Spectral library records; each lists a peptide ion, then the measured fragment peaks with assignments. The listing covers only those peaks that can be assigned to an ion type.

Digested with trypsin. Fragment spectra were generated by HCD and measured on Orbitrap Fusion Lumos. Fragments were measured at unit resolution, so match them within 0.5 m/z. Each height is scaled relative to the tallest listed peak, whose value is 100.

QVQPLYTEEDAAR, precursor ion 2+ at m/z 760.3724
175.1 5 y1+
200.1 12 a2+
210.1 10 b2-H2O+
228.1 15 b2+
317.2 12 y3+
338.2 17 b3-H2O+
356.2 9 b3+
432.3 4 y4+
436.2 4 b4-NH3+
549.3 2 b5-NH3+
561.3 6 y5+
637.8 16 y11-H2O++
690.4 8 y6+
751.6 19 parent-H2O++
773.5 2 y7-H2O+
791.4 28 y7+
792.4 9 y7+ M+1
954.5 24 y8+
955.5 13 y8+ M+1
1067.6 12 y9+
1068.6 4 y9+ M+1
1146.6 3 y10-H2O+
1164.6 100 y10+
1165.6 49 y10+ M+1
1275.7 11 y11-NH3+
1276.6 3 y11-NH3+ M+1
1292.7 16 y11+
1293.7 11 y11+ M+1
ID confidence: near certain, 99%

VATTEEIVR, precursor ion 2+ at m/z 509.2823
157.1 7 y1-H2O+
171.1 26 b2+
175.1 14 y1+
272.2 5 b3+
274.2 7 y2+
387.3 8 y3+
450.9 45 y8-H2O++
500.5 30 parent-H2O++
516.4 23 y4+
517.4 6 y4+ M+1
627.4 5 y5-H2O+
645.4 47 y5+
646.4 16 y5+ M+1
746.5 44 y6+
747.5 18 y6+ M+1
829.5 5 y7-H2O+
847.5 100 y7+
848.5 47 y7+ M+1
900.6 13 y8-H2O+
918.6 49 y8+
919.6 22 y8+ M+1
ID confidence: near certain, 99%

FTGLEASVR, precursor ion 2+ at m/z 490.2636
175.1 22 y1+
221.1 35 a2+
231.2 7 b2-H2O+
249.1 13 b2+
274.2 7 y2+
288.2 45 b3-H2O+
306.2 5 b3+
361.3 8 y3+
391.2 6 a4+
432.3 21 y4+
433.4 7 y4+ M+1
561.3 38 y5+
562.3 12 y5+ M+1
674.5 10 y6+
714.4 4 y7-NH3+
731.4 100 y7+
732.4 45 y7+ M+1
832.5 32 y8+
833.5 13 y8+ M+1
ID confidence: near certain, 99%

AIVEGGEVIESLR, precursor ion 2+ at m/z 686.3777
157.1 36 a2+ or y1-H2O+
175.1 12 y1+
185.2 55 b2+
284.2 17 b3+
375.2 16 y3+
452.2 22 b5-H2O+
504.3 19 y4+
617.4 31 y5+
716.5 18 y6+
845.5 14 y7+
902.6 18 y8+
959.6 100 y9+
960.5 47 y9+ M+1
1071.6 12 y10-NH3+
1088.6 85 y10+
1089.7 31 y10+ M+1
1187.7 41 y11+
1188.6 15 y11+ M+1
ID confidence: near certain, 99%

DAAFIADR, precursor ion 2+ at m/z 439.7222
157.1 9 y1-H2O+
159.1 67 a2+
169.0 7 b2-H2O+
175.1 51 y1+
187.1 85 b2+
240.1 6 b3-H2O+
258.1 46 b3+
273.1 8 y2-NH3+
290.2 10 y2+
311.2 8 y5++
344.1 13 y3-NH3+
361.2 54 y3+
362.2 11 y3+ M+1
377.2 8 a4+
405.2 8 b4+
457.3 6 y4-NH3+
474.3 100 y4+
475.2 21 y4+ M+1
518.3 6 b5+
621.4 97 y5+
622.4 34 y5+ M+1
676.3 11 a7+
692.4 70 y6+
693.4 35 y6+ M+1
ID confidence: near certain, 99%